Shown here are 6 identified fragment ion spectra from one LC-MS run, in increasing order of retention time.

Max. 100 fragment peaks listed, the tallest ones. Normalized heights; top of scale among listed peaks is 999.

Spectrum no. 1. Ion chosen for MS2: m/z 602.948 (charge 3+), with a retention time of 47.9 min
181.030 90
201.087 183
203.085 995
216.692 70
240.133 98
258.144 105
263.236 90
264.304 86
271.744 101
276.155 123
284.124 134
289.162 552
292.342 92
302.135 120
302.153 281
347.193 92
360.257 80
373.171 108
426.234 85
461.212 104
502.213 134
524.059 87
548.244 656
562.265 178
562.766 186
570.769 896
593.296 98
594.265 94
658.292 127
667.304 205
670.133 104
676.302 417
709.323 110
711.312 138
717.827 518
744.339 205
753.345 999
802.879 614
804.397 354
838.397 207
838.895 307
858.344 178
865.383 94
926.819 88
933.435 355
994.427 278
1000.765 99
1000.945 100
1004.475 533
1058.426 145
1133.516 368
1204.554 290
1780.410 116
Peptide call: MAVATEAEAEKQSGDNR (99%)
Labelled peaks:
753.345 → y14++
203.085 → b2
548.244 → y5
802.879 → y15++
289.162 → y2
1004.475 → y9
717.827 → y13++
676.302 → y6
1133.516 → y10
933.435 → y8
804.397 → y7
838.895 → y16++ isotope
1204.554 → y11
302.153 → b3
838.397 → y16++
667.304 → y12++
744.339 → y14-H2O++
201.087 → int(EA)
284.124 → int(ATE-H2O)
658.292 → y6-H2O
302.135 → int(ATE)
373.171 → int(ATEA)
258.144 → int(EK)
461.212 → y4
240.133 → int(EK-H2O)
594.265 → y11-NH3++
Apparently also in the isolation window: RFEDYM[Oxidation]AEK (2+, m/z 602.77): y2 276.155, y3 347.193, b5 711.312, b6 858.344, b8 1058.426

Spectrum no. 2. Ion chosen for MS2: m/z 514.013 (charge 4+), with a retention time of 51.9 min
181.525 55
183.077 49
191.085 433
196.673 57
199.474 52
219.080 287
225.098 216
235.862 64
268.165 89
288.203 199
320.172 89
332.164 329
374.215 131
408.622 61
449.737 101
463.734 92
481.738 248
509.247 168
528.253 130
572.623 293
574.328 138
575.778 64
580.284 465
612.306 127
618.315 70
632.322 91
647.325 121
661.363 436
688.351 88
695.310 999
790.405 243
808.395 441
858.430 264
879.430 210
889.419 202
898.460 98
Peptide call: ISHPHRPAETHESTVQAR (90%)
Labelled peaks:
661.363 → y6
572.623 → y15+++
858.430 → y15++
790.405 → y7
574.328 → y5
374.215 → y3
647.325 → y17+++
632.322 → b11++
320.172 → b3-H2O
688.351 → int(PHRPAE)
618.315 → y16+++

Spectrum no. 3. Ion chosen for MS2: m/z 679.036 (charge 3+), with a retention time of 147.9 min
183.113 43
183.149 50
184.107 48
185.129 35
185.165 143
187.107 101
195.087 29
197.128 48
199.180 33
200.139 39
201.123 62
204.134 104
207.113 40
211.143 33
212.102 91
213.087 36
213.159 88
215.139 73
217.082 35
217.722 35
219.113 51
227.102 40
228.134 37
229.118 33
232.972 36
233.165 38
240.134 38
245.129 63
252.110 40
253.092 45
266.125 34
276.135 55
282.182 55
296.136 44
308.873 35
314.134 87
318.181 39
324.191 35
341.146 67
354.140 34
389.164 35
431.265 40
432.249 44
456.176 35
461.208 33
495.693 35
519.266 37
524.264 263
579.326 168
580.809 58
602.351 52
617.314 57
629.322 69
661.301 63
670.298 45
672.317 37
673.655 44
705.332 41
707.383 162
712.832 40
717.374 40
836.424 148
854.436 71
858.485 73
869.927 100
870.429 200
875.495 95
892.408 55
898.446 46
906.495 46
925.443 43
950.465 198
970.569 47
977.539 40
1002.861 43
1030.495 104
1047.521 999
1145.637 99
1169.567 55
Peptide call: QKTSIVFALPNEQGSLFR (90%)
Labelled peaks:
1047.521 → y9
524.264 → y9++
950.465 → y8
579.326 → y5
707.383 → y6
836.424 → y7
1030.495 → y9-NH3
875.495 → b8
341.146 → int(PNE)
580.809 → y10++
282.182 → int(ALP)
970.569 → b9-H2O
431.265 → int(IVFA)
318.181 → int(VFA)
240.134 → b2-NH3

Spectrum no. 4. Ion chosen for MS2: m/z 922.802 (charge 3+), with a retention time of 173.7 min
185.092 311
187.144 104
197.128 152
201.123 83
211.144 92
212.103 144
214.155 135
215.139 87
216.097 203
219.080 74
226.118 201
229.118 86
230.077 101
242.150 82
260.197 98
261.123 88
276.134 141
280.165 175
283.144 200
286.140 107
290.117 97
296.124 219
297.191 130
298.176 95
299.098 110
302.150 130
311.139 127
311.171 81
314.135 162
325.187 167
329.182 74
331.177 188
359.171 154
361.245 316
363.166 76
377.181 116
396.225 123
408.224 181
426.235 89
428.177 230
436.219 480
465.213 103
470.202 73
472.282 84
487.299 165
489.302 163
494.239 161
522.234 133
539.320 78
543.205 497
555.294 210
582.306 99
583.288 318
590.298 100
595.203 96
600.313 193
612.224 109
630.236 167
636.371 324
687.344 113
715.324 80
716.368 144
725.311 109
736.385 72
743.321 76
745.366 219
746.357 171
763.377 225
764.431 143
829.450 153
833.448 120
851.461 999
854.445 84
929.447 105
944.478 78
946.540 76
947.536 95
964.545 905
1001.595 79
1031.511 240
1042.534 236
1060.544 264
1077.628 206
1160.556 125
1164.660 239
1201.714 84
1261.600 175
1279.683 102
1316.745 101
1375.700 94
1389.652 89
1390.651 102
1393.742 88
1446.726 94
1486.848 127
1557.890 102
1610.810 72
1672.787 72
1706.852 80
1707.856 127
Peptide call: QIGPGFYPSLPSENDSILSQFQTLK (99%)
Labelled peaks:
851.461 → y7
964.545 → y8
543.205 → int(PSEND)
436.219 → b5-NH3
636.371 → y5
583.288 → b6-NH3
361.245 → y3
185.092 → int(PS)
1060.544 → b10
1164.660 → y10
1042.534 → b10-H2O
428.177 → int(PSEN)
763.377 → b7
745.366 → b7-H2O
296.124 → int(PSE-H2O)
1077.628 → y9
216.097 → int(SQ)
283.144 → int(FY-CO)
600.313 → b6
280.165 → int(PSL-H2O)
746.357 → b7-NH3
630.236 → int(PSENDS)
325.187 → int(IGPG)
489.302 → y4
314.135 → int(PSE)
359.171 → int(GPGF)
197.128 → int(TL-H2O)
212.103 → int(GPG)
764.431 → y6
276.134 → int(QF)
214.155 → a2
302.150 → int(PGF)
1707.856 → y15 isotope
311.139 → int(FY)
396.225 → b4
833.448 → y7-H2O
377.181 → int(FQT)
929.447 → b9-H2O
187.144 → int(TL-CO)
465.213 → int(PGFY)
1279.683 → y11
230.077 → int(ND)
582.306 → b6-H2O
260.197 → y2
298.176 → int(PSL)
211.144 → int(LP)
426.235 → y7++
261.123 → int(YP)
1393.742 → y12
215.139 → int(TL)
201.123 → int(SL)
242.150 → b2
311.171 → int(LSQ-H2O)
1706.852 → y15
539.320 → y9++
363.166 → int(SQF)
946.540 → y8-H2O
329.182 → int(LSQ)

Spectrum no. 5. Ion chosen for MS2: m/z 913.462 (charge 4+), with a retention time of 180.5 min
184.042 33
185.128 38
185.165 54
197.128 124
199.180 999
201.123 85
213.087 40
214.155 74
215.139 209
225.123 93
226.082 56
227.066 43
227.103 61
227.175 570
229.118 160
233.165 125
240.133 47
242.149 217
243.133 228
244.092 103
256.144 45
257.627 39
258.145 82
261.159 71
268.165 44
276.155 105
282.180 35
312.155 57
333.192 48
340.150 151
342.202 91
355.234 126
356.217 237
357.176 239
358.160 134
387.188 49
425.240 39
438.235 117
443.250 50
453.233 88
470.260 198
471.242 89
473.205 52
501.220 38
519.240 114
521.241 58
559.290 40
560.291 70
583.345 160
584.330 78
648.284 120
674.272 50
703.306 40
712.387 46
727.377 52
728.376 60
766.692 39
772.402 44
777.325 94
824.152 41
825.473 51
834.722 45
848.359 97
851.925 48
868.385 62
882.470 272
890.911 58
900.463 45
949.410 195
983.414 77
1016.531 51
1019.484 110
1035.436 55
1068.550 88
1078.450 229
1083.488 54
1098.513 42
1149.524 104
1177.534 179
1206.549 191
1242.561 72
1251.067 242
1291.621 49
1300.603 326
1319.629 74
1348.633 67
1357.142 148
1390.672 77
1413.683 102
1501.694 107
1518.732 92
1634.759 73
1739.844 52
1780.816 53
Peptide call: LLELDIQLIVFGSGDKEFDQALKETAEENEEK (98%)
Labelled peaks:
199.180 → a2
227.175 → b2
1300.603 → y23++
1251.067 → y22++
357.176 → int(DIQ)
356.217 → b3
1078.450 → y9
243.133 → int(LE)
242.149 → int(IQ)
215.139 → int(LE-CO)
470.260 → int(LDIQ)
949.410 → y8
1206.549 → y10
1177.534 → y21++
229.118 → int(LD)
340.150 → int(ELD-H2O)
1357.142 → y24++
358.160 → int(ELD)
355.234 → int(IQL)
648.284 → y5
519.240 → y4
1019.484 → y17++
1501.694 → y13-NH3
276.155 → y2
244.092 → int(DQ)
1413.683 → y25++
848.359 → y7
777.325 → y6
225.123 → int(LE-H2O)
1518.732 → y13
342.202 → int(LDI)
471.242 → int(LELD)
201.123 → int(LD-CO)
258.145 → y2-H2O
584.330 → b5
1390.672 → y12
1319.629 → y11
214.155 → int(IQ-CO)
1242.561 → y22-NH3++
1348.633 → y24-NH3++
890.911 → y15++
1780.816 → y15
825.473 → b7
387.188 → y3-H2O
185.128 → int(AL)

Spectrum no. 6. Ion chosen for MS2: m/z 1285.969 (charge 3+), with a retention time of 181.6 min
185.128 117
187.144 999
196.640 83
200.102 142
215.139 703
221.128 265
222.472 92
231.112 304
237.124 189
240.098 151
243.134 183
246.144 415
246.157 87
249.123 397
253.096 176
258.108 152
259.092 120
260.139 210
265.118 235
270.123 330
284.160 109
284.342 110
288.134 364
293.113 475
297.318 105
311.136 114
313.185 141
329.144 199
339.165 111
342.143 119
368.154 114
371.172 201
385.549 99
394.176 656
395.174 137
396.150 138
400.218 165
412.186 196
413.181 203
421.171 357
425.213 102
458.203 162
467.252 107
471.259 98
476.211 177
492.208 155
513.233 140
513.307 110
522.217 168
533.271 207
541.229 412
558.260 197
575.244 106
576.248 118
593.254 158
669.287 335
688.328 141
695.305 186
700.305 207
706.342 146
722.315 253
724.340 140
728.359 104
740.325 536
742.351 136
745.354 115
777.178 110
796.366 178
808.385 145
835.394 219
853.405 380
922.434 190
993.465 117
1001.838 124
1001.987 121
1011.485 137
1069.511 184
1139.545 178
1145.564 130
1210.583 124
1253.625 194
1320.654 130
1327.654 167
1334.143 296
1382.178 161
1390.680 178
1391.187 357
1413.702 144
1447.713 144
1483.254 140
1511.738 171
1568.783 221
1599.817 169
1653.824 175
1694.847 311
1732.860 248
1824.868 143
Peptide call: FTYEQALSAQIDKAQEKGEGTLEELLAGNSTWTIN (99%)
Labelled peaks:
394.176 → b3-H2O
740.325 → b6
246.144 → y2
541.229 → b4
249.123 → b2
853.405 → b7
1391.187 → b25++ isotope
421.171 → int(YEQ)
669.287 → b5
1694.847 → b15
231.112 → b2-H2O
1334.143 → b24++
221.128 → a2
722.315 → b6-H2O
835.394 → y7
533.271 → y4
329.144 → int(EQA)
412.186 → b3
922.434 → b8-H2O
1069.511 → b19++
1139.545 → b10
1390.680 → b25++
476.211 → int(STWT)
522.217 → int(TYEQ)
400.218 → int(QALS)
1382.178 → b25-NH3++
492.208 → int(YEQA)
1447.713 → y13
313.185 → int(QAL)
513.233 → a4
1011.485 → b9
1145.564 → y21++
993.465 → b9-H2O
311.136 → int(EQA-H2O)

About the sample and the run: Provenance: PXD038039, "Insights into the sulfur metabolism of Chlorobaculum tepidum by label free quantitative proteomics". Sample from Chlorobaculum tepidum TLS. Sample details: material: whole cell lysate; time: 20 hours post incubation. The protease here was trypsin. Fragmented by HCD.